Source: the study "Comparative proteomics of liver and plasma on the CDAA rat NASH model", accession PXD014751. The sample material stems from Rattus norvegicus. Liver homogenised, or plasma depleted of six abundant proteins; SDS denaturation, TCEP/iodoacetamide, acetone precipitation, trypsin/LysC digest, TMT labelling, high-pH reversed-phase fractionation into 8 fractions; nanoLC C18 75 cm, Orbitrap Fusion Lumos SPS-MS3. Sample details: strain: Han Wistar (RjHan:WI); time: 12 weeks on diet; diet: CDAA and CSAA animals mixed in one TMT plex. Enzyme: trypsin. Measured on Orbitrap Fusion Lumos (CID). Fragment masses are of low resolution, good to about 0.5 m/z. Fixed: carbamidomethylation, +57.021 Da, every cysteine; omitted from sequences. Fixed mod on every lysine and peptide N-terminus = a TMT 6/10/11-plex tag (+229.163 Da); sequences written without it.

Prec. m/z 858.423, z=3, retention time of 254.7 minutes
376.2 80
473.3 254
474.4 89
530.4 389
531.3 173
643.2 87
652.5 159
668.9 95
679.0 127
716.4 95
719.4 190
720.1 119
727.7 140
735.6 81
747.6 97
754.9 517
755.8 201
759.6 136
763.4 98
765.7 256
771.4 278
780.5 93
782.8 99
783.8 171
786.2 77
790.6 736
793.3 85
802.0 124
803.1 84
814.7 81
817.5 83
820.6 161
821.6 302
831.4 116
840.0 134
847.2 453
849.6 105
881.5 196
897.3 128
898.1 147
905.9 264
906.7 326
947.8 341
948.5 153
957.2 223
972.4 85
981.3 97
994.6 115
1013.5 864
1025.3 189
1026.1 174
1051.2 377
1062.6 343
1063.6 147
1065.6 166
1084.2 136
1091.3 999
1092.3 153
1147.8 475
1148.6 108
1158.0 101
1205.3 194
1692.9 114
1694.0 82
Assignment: LLTMEMNPDYAAITQQMLNF 90%
PTMs: only the fixed ones
Formula: C111[13C]4H182N25[15N]O34S3
Calculated monoisotopic mass: 2572.2578 Da
Cleavages seen: 11 of 19
Observed mass: 2572.247 Da
Order not fixed by the main ion series: L1-E5, P8-Y10, Q16-M17, N19-F20
Peaks accounted for:
  376.2 y3-NH3
  652.5 y5
  719.4 b10²⁺
  754.9 b11²⁺
  763.4 y6-NH3
  780.5 y6
  790.6 b12²⁺
  817.5 b5
  847.2 b13²⁺
  881.5 y7
  897.3 b14²⁺
  948.5 b6
  994.6 y8
  1062.6 b7
  1063.6 b7 isotope
  1065.6 y9
  1091.3 b17²⁺
  1147.8 b18²⁺
  1692.9 b13
  1694.0 b13 isotope